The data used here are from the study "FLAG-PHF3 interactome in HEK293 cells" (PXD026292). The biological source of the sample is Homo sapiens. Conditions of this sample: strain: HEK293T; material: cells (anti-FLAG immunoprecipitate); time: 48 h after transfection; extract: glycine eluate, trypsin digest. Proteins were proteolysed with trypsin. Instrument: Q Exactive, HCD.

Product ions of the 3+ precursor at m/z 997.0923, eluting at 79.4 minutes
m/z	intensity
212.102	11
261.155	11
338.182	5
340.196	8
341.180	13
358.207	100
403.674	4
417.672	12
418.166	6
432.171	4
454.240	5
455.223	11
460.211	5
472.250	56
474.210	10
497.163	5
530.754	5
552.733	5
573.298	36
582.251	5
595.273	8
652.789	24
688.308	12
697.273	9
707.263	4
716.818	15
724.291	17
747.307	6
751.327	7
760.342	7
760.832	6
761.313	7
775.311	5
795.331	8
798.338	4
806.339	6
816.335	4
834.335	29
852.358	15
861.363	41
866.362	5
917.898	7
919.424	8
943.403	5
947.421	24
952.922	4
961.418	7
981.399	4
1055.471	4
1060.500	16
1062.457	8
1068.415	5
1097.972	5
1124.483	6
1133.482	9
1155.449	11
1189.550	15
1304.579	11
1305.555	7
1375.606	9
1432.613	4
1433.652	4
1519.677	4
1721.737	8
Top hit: LSHEDDHILEDAGSSDISSDAAC(+47.98)TNPNK [90%]
Elemental formula: C118H185N35O54S | Calculated monoisotopic mass: 2988.2527 Da | Precursor mass error: +0.8 ppm | Share of listed intensity explained: 90% | Bonds covered: 22 of 27 | Taxon: Homo sapiens | Neutral mass: 2988.255 Da
Annotation: 212.102 = internal NP | 261.155 = y2 | 338.182 = b3 | 340.196 = y3-H2O | 341.180 = y3-NH3 | 358.207 = y3 | 417.672 = b7(2+) | 454.240 = y4-H2O | 455.223 = y4-NH3 | 472.250 = y4 | 474.210 = b8(2+) | 497.163 = internal HEDD | 530.754 = b9(2+) | 573.298 = y5 | 582.251 = b5 | 595.273 = b10(2+) | 652.789 = b11(2+) | 688.308 = b12(2+) | 697.273 = b6 | 707.263 = y6-NH3 | 716.818 = b13(2+) | 724.291 = y6 | 751.327 = b14-H2O(2+) | 760.342 = b14(2+) | 795.331 = y7 | 806.339 = a7 | 816.335 = b7-H2O | 834.335 = b7 | 852.358 = b16-H2O(2+) | 861.363 = b16(2+) | 866.362 = y8 | 917.898 = b17(2+) | 919.424 = a8 | 947.421 = b8 | 961.418 = b18(2+) | 981.399 = y9 | 1060.500 = b9 | 1062.457 = b20(2+) | 1068.415 = y10 | 1097.972 = b21(2+) | 1124.483 = b22-H2O(2+) | 1133.482 = b22(2+) | 1155.449 = y11 | 1189.550 = b10 | 1304.579 = b11 | 1375.606 = b12 | 1432.613 = b13 | 1519.677 = b14 | 1721.737 = b16